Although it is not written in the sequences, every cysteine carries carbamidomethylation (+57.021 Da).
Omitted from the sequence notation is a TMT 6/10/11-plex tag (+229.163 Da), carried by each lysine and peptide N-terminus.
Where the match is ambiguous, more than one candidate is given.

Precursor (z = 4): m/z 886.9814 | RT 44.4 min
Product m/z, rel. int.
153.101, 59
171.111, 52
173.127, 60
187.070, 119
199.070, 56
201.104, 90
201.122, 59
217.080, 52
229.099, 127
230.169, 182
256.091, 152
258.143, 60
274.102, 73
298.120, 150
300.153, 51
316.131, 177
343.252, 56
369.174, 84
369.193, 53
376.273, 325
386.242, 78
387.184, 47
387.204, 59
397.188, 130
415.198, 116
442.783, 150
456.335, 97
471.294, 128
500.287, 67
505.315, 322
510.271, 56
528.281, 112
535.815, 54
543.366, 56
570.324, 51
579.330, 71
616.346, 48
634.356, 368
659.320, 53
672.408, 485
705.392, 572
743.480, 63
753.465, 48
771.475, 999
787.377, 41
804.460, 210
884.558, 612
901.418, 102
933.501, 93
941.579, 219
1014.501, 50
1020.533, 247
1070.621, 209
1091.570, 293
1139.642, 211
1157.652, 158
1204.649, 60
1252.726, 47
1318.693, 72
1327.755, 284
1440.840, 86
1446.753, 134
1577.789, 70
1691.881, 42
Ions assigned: 771.475 (b(5)) | 884.558 (b(6)) | 705.392 (y(4)) | 672.408 (b(4)) | 634.356 (y(3)) | 376.273 (y(1)) | 505.315 (y(2)) | 1091.570 (y(8)) | 1327.755 (b(11)) | 1020.533 (y(7)) | 941.579 (b(7)) | 1139.642 (b(9)-18) | 804.460 (y(5)) | 1070.621 (b(8)) | 230.169 (intact tag) | 316.131 (internal-PMS) | 1157.652 (b(9)) | 256.091 (internal-GES-18) | 298.120 (internal-PMS-18) | 1446.753 (y(12)) | 229.099 (internal-PM) | 187.070 (internal-GE) | 415.198 (internal-PMSV) | 528.281 (internal-PMSVL) | 456.335 (b(2)) | 933.501 (y(6)) | 201.104 (internal-PM-28) | 1440.840 (b(12)) | 274.102 (internal-GES) | 1318.693 (y(10)) | 1577.789 (y(13)) | 743.480 (a(5)) | 173.127 (internal-IS-28) | 258.143 (internal-SLG) | 1204.649 (y(9)) | 201.122 (internal-IS) | 543.366 (b(3)) | 343.252 (b(1)) | 199.070 (internal-SE-18) | 659.320 (internal-PMSVLM) | 217.080 (internal-SE) | 171.111 (internal-IG) | 300.153 (internal-IGE) | 753.465 (b(5)-18) | 616.346 (y(3)-18) | 1252.726 (b(10)-18) | 387.184 (internal-IGES)
Proposed sequence: LISEVIGESLGIPMSVLMGANIASEVAEEK
How sure: 99%
Monoisotopic mass: 3543.9186 Da
Precursor error: -6.2 ppm
Intensity explained: 87%
Bonds covered: 23 of 29
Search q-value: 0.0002
Precursor neutral mass: 3543.896 Da
Order taken from the database: L10-G11, P13-L17, G19-A20

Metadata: The proteins had been digested by trypsin. Spectra were acquired by HCD fragmentation.